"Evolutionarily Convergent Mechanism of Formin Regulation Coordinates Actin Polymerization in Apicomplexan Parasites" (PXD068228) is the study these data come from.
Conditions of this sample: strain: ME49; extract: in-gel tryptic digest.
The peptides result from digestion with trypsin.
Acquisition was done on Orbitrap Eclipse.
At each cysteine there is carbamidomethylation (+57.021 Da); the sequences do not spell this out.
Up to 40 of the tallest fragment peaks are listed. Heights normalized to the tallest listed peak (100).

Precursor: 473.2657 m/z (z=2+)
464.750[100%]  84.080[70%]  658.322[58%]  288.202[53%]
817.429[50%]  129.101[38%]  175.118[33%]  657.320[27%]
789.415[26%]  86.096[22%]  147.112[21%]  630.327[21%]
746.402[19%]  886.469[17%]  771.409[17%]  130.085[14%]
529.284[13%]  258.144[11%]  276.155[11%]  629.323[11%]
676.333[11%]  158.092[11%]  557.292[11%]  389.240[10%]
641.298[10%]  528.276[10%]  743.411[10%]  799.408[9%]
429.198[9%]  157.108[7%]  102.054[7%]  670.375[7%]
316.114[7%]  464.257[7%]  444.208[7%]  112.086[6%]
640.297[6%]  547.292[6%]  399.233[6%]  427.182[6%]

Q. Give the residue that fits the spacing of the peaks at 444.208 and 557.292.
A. The spacing comes out at 113.084. That corresponds to leucine or isoleucine (L/I), residue mass 113.084.

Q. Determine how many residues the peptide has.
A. It contains 8 residues.

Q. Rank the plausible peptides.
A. KAEDILEK, near certain

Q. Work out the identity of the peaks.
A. 147.112 y1, 276.155 y2, 389.240 y3, 817.429 y7, 444.208 b4, 557.292 b5, 670.375 b6, 129.101 y1-18, 130.085 y1-17, 258.144 y2-18, 427.182 b4-17, 464.257 precursor-18(2+), 464.750 precursor-17(2+), 316.114 int AED, 429.198 int AEDI, 84.080 Imm-K-17, 86.096 Imm-L/I, 102.054 Imm-E

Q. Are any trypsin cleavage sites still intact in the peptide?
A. 1 found, after K1.

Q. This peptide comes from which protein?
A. Ribosomal protein RPL11 (RPL11, A0A125YTH5), residues 76 to 83.

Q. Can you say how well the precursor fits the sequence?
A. m/z (calc) = 473.2662; error = -1.1 ppm.

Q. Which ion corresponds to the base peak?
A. The signal at m/z 464.750 corresponds to precursor-17(2+), namely the whole peptide after loss of ammonia.